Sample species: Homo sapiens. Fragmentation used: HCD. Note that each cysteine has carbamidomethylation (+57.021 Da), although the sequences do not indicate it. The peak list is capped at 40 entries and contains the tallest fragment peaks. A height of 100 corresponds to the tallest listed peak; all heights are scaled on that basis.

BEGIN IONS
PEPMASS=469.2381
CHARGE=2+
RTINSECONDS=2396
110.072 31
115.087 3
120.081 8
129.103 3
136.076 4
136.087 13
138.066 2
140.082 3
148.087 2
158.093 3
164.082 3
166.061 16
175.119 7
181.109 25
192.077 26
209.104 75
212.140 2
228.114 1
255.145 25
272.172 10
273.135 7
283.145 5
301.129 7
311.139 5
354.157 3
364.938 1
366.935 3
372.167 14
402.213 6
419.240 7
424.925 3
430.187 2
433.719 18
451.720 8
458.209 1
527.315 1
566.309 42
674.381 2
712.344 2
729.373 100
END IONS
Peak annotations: 175.119 -> y1 | 272.172 -> y2 | 419.240 -> y3 | 566.309 -> y4 | 729.373 -> y5 | 433.719 -> y6++ | 209.104 -> b2 | 372.167 -> b3 | 158.093 -> y1-NH3 | 255.145 -> y2-NH3 | 402.213 -> y3-NH3 | 712.344 -> y5-NH3 | 354.157 -> b3-H2O | 181.109 -> a2 | 273.135 -> internal HY-CO | 283.145 -> internal YF-CO | 301.129 -> internal HY | 311.139 -> internal YF | 458.209 -> internal YFF | 110.072 -> imm(H) | 120.081 -> imm(F) | 136.076 -> imm(Y)
Proposed sequence: AHYFFPR 99%
Modifications: none
Formula: C47H60N12O9
Precursor mass error: +1.1 ppm
Share of listed intensity explained: 81%
Neutral mass: 936.462 Da
Residues the ladder does not order: none